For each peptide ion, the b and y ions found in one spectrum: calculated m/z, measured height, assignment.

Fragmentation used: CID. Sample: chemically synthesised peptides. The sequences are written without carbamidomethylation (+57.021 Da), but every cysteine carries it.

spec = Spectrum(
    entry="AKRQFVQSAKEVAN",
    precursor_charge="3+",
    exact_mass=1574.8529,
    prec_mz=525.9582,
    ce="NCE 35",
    ions=[(204.0979, 3, "y2"), (316.1874, 2, "b5(2+)"), (356.2405, 2, "b3"), (365.7216, 17, "b6(2+)"), (423.7194, 2, "y8(2+)"), (429.7509, 12, "b7(2+)"), (432.2089, 2, "y4"), (473.2669, 28, "b8(2+)"), (484.2990, 3, "b4"), (508.7854, 31, "b9(2+)"), (560.3038, 3, "y5"), (572.8329, 5, "b10(2+)"), (631.3409, 8, "y6"), (637.3542, 8, "b11(2+)"), (686.8884, 16, "b12(2+)"), (688.8677, 10, "y12(2+)"), (718.3730, 19, "y7"), (722.4070, 100, "b13(2+)"), (730.4359, 10, "b6"), (846.4316, 7, "y8"), (858.4944, 3, "b7"), (1016.5636, 2, "b9")]
)

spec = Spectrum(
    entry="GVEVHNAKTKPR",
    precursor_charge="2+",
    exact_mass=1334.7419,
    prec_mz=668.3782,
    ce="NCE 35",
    ions=[(272.1717, 17, "y2"), (286.1397, 13, "b3"), (350.7269, 2, "y6(2+)"), (385.2082, 2, "b4"), (400.2667, 10, "y3"), (407.7483, 3, "y7(2+)"), (418.2247, 2, "b8(2+)"), (476.2778, 53, "y8(2+)"), (501.3144, 35, "y4"), (522.2671, 22, "b5"), (525.8120, 93, "y9(2+)"), (532.7960, 5, "b10(2+)"), (581.3224, 23, "b11(2+)"), (590.3333, 52, "y10(2+)"), (629.4093, 36, "y5"), (636.3100, 100, "b6"), (639.8675, 25, "y11(2+)"), (700.4464, 34, "y6"), (707.3471, 17, "b7"), (814.4894, 67, "y7"), (835.4421, 17, "b8"), (936.4897, 5, "b9"), (951.5483, 71, "y8"), (1050.6167, 9, "y9"), (1064.5847, 18, "b10"), (1161.6375, 3, "b11"), (1179.6593, 7, "y10")]
)

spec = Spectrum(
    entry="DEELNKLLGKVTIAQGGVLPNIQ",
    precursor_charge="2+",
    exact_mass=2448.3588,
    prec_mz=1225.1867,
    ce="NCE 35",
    ions=[(374.2034, 2, "y3"), (471.2562, 54, "y4"), (487.2035, 3, "b4"), (584.3402, 23, "y5"), (601.2464, 4, "b5"), (683.4086, 2, "y6"), (727.4167, 2, "b13(2+)"), (729.3414, 4, "b6"), (740.4301, 6, "y7"), (762.9352, 2, "b14(2+)"), (797.4516, 10, "y8"), (826.9645, 1, "b15(2+)"), (842.4254, 20, "b7"), (883.9860, 2, "b17(2+)"), (925.0671, 7, "y18(2+)"), (925.5101, 14, "y9"), (933.5202, 7, "b18(2+)"), (955.5095, 37, "b8"), (982.0886, 8, "y19(2+)"), (990.0622, 10, "b19(2+)"), (996.5472, 34, "y10"), (1012.5309, 7, "b9"), (1038.6306, 9, "y20(2+)"), (1095.6101, 21, "b21(2+)"), (1103.1519, 16, "y21(2+)"), (1109.6313, 8, "y11"), (1140.6259, 22, "b10"), (1152.1521, 48, "b22(2+)"), (1167.6732, 33, "y22(2+)"), (1210.6790, 6, "y12"), (1239.6943, 24, "b11"), (1309.7474, 3, "y13"), (1340.7421, 16, "b12"), (1437.8424, 10, "y14"), (1453.8260, 87, "b13"), (1494.8639, 48, "y15"), (1524.8632, 29, "b14"), (1607.9479, 18, "y16"), (1652.9218, 35, "b15"), (1709.9432, 8, "b16"), (1721.0320, 9, "y17"), (1766.9647, 4, "b17"), (1849.1270, 6, "y18"), (1866.0331, 39, "b18"), (1963.1699, 6, "y19"), (1979.1172, 100, "b19")]
)

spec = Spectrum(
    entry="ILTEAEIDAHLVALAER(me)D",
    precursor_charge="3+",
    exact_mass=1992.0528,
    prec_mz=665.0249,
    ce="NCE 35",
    ions=[(227.1754, 7, "b2"), (304.1616, 4, "y2"), (309.1663, 1, "y5(2+)"), (328.2231, 2, "b3"), (344.6848, 1, "y6(2+)"), (433.2041, 17, "y3"), (457.2657, 2, "b4"), (504.2412, 32, "y4"), (519.2905, 1, "y9(2+)"), (528.3028, 4, "b5"), (547.2798, 5, "b10(2+)"), (554.8091, 15, "y10(2+)"), (603.8219, 10, "b11(2+)"), (612.3226, 4, "y11(2+)"), (617.3253, 15, "y5"), (653.3561, 30, "b12(2+)"), (657.3454, 2, "b6"), (688.3624, 43, "y6"), (688.8746, 17, "b13(2+)"), (733.3859, 11, "y13(2+)"), (745.4167, 25, "b14(2+)"), (768.9045, 15, "y14(2+)"), (770.4294, 4, "b7"), (780.9352, 11, "b15(2+)"), (787.4308, 6, "y7"), (833.4258, 12, "y15(2+)"), (845.4565, 2, "b16(2+)"), (883.9496, 100, "y16(2+)"), (885.4564, 8, "b8"), (900.5149, 2, "y8"), (930.5149, 10, "b17(2+)"), (940.4916, 5, "y17(2+)"), (1093.5524, 1, "b10"), (1206.6365, 3, "b11"), (1305.7048, 2, "b12"), (1376.7421, 2, "b13")]
)

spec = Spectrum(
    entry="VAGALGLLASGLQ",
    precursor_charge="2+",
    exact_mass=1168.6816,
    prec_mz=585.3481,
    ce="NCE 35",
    ions=[(228.1343, 2, "b3"), (260.1605, 10, "y2"), (299.1714, 9, "b4"), (317.1819, 17, "y3"), (404.2140, 84, "y4"), (412.2554, 29, "b5"), (469.2769, 27, "b6"), (475.2511, 100, "y5"), (695.4450, 96, "b8"), (701.4192, 7, "y7"), (758.4407, 41, "y8"), (766.4822, 92, "b9"), (853.5142, 36, "b10"), (871.5247, 23, "y9"), (910.5356, 10, "b11"), (942.5618, 3, "y10"), (999.5833, 2, "y11"), (1023.6197, 99, "b12")]
)

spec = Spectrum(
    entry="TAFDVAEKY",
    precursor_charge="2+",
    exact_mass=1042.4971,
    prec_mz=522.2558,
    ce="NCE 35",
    ions=[(173.0921, 20, "b2"), (182.0812, 19, "y1"), (310.1761, 19, "y2"), (320.1605, 8, "b3"), (362.6792, 1, "y6(2+)"), (431.7189, 12, "b8(2+)"), (435.1874, 9, "b4"), (436.2134, 29, "y7(2+)"), (439.2187, 10, "y3"), (471.7320, 2, "y8(2+)"), (510.2558, 33, "y4"), (534.2559, 11, "b5"), (605.2930, 8, "b6"), (609.3243, 14, "y5"), (724.3512, 28, "y6"), (734.3356, 26, "b7"), (862.4305, 44, "b8"), (871.4196, 100, "y7"), (942.4567, 2, "y8")]
)

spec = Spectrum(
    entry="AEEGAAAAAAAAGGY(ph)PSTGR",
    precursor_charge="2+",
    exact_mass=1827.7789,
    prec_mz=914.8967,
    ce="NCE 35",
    ions=[(458.1881, 1, "b5"), (517.2729, 74, "y5"), (529.2253, 3, "b6"), (600.2624, 6, "b7"), (671.2995, 13, "b8"), (742.3366, 22, "b9"), (760.3026, 16, "y6"), (813.3737, 30, "b10"), (814.8569, 6, "y18(2+)"), (817.3240, 34, "y7"), (874.3455, 100, "y8"), (884.4108, 44, "b11"), (945.3826, 55, "y9"), (955.4479, 52, "b12"), (1012.4694, 24, "b13"), (1016.4197, 46, "y10"), (1069.4908, 9, "b14"), (1087.4568, 29, "y11"), (1158.4939, 24, "y12"), (1229.5310, 19, "y13"), (1300.5681, 13, "y14"), (1312.5205, 84, "b15"), (1371.6052, 4, "y15"), (1597.6530, 3, "b18"), (1654.6744, 2, "b19")]
)

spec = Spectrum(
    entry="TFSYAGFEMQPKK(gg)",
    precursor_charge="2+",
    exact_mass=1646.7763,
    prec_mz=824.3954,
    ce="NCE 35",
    ions=[(249.1234, 3, "b2"), (261.1557, 12, "y1"), (336.1554, 3, "b3"), (389.2507, 12, "y2"), (486.3035, 100, "y3"), (499.2187, 3, "b4"), (511.2604, 1, "y7(2+)"), (539.7711, 2, "y8(2+)"), (570.2559, 6, "b5"), (575.2897, 5, "y9(2+)"), (614.3621, 10, "y4"), (627.2773, 5, "b6"), (656.8214, 12, "y10(2+)"), (694.3212, 3, "b12(2+)"), (700.3373, 36, "y11(2+)"), (745.4025, 36, "y5"), (773.8716, 4, "y12(2+)"), (774.3457, 23, "b7"), (874.4451, 38, "y6"), (903.3883, 7, "b8"), (1021.5135, 30, "y7"), (1034.4288, 10, "b9"), (1078.5350, 71, "y8"), (1149.5721, 31, "y9"), (1162.4874, 29, "b10"), (1259.5402, 2, "b11"), (1312.6354, 8, "y10"), (1387.6351, 6, "b12"), (1399.6675, 8, "y11")]
)

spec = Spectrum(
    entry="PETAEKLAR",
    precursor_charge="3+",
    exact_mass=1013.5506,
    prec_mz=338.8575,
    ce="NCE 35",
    ions=[(175.1190, 12, "y1"), (180.1237, 12, "y3(2+)"), (227.1026, 15, "b2"), (244.1712, 16, "y4(2+)"), (246.1561, 50, "y2"), (308.6925, 3, "y5(2+)"), (328.1503, 6, "b3"), (344.2110, 8, "y6(2+)"), (359.2401, 92, "y3"), (385.2082, 18, "b7(2+)"), (394.7349, 100, "y7(2+)"), (399.1874, 12, "b4"), (420.7267, 2, "b8(2+)"), (459.2562, 81, "y8(2+)"), (487.3351, 13, "y4"), (528.2300, 16, "b5"), (616.3777, 5, "y5"), (656.3250, 6, "b6"), (687.4148, 2, "y6")]
)

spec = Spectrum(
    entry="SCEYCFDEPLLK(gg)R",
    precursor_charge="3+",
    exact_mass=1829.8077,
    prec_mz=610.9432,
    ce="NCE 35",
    ions=[(248.0699, 11, "b2"), (322.2161, 1, "y4(2+)"), (370.7425, 46, "y5(2+)"), (377.1125, 4, "b3"), (417.2568, 14, "y2"), (435.2638, 4, "y6(2+)"), (492.7773, 2, "y7(2+)"), (530.3409, 19, "y3"), (540.1759, 15, "b4"), (566.3115, 13, "y8(2+)"), (643.4250, 10, "y4"), (646.3268, 11, "y9(2+)"), (700.2065, 9, "b5"), (727.8585, 30, "y10(2+)"), (740.4777, 37, "y5"), (792.3798, 100, "y11(2+)"), (828.8553, 4, "b12(2+)"), (847.2750, 5, "b6"), (869.5203, 5, "y6"), (872.3951, 2, "y12(2+)"), (962.3019, 10, "b7"), (984.5472, 3, "y7"), (1091.3445, 10, "b8"), (1131.6157, 1, "y8"), (1301.4813, 1, "b10")]
)

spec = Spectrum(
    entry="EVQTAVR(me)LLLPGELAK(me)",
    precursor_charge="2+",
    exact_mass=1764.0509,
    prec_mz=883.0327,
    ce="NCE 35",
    ions=[(345.2496, 13, "y3"), (357.1768, 1, "b3"), (456.2691, 1, "b8(2+)"), (474.2922, 2, "y4"), (529.2617, 2, "b5"), (531.3137, 2, "y5"), (618.9055, 1, "y11(2+)"), (628.3665, 79, "y6"), (654.4241, 4, "y12(2+)"), (704.9479, 3, "y13(2+)"), (741.4505, 23, "y7"), (767.4536, 3, "b14(2+)"), (768.9772, 7, "y14(2+)"), (798.4468, 6, "b7"), (818.5114, 25, "y15(2+)"), (854.5346, 19, "y8"), (911.5309, 3, "b8"), (967.6187, 17, "y9"), (1024.6150, 22, "b9"), (1137.7354, 100, "y10"), (1234.7518, 1, "b11"), (1236.8038, 2, "y11"), (1291.7732, 4, "b12"), (1307.8409, 2, "y12"), (1408.8887, 2, "y13"), (1420.8158, 33, "b13"), (1533.8999, 11, "b14"), (1604.9370, 23, "b15")]
)